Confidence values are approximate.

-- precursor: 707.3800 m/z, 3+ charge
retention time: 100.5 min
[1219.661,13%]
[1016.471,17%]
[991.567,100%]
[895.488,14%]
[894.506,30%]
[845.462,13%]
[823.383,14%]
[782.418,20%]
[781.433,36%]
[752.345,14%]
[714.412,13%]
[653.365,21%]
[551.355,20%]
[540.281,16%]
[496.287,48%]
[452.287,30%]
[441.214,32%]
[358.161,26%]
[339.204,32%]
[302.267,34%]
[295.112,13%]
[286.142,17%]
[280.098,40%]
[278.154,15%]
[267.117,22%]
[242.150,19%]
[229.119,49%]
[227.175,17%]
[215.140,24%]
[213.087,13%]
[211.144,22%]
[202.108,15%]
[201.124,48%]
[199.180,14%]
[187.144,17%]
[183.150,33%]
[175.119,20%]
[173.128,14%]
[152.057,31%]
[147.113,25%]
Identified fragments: 147.113 is y1 +K | 278.154 is y2 +M | 441.214 is y3 +Y | 540.281 is y4 +V | 653.365 is y5 +L | 781.433 is y6 +Q | 894.506 is y7 +L | 991.567 is y8 +P | 496.287 is y8^2 | 1219.661 is y10 +DL | 229.119 is b2 +VE | 358.161 is b3 +E | 1016.471 is b9 | 201.124 is a2 | 183.150 is internal LP-28 | 211.144 is internal LP | 242.150 is internal LQ | 267.117 is internal YM-28 | 295.112 is internal YM | 339.204 is internal PLQ | 452.287 is internal LPLQ | 551.355 is internal PLQLV
Best candidate: VEELETSLDLPLQLVYMK, probability 99%
Modifications: none; Formula: C96H158N20O31S; Explained intensity: 66%; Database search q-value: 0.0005; Taxon: Ectocarpus siliculosus; Observed mass: 2119.118 Da

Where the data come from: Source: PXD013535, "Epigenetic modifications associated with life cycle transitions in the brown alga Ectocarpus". The sample was obtained from Ectocarpus siliculosus. Sample conditions: strain: Ec32; material: histones from isolated nuclei; extract: acid-extracted histones, SDS-PAGE gel band, protease digest. The protease used was trypsin. Mass spectrometer: Q Exactive HF-X. Fragmentation method: HCD.